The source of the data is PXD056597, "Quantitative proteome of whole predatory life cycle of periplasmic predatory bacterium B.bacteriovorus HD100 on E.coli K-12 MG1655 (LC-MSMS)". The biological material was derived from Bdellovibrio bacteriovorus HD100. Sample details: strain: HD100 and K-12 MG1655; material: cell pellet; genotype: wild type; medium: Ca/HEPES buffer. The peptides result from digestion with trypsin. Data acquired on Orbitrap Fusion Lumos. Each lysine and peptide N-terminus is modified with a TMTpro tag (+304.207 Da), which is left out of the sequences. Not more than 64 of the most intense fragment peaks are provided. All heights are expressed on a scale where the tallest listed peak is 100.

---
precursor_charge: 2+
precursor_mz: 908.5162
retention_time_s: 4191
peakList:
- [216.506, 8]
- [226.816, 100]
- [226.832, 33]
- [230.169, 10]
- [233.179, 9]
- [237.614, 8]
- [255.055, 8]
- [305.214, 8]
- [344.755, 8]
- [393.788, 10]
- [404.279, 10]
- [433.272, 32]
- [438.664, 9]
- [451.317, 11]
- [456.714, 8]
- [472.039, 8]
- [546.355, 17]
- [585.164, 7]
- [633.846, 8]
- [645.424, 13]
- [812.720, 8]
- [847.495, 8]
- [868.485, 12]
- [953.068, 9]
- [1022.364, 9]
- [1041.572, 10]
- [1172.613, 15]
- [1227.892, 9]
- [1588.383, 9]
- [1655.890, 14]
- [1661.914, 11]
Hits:
1. QIVMATGSWSK - moderate
2. QLVMATGSWSK - very weak
The I/L forms fit the peaks equally well.
Neutral mass: 1815.018 Da
Assigned peaks (best match): 451.317 y1; 868.485 y5; 433.272 b1; 546.355 b2; 645.424 b3; 847.495 b5; 305.214 tag ion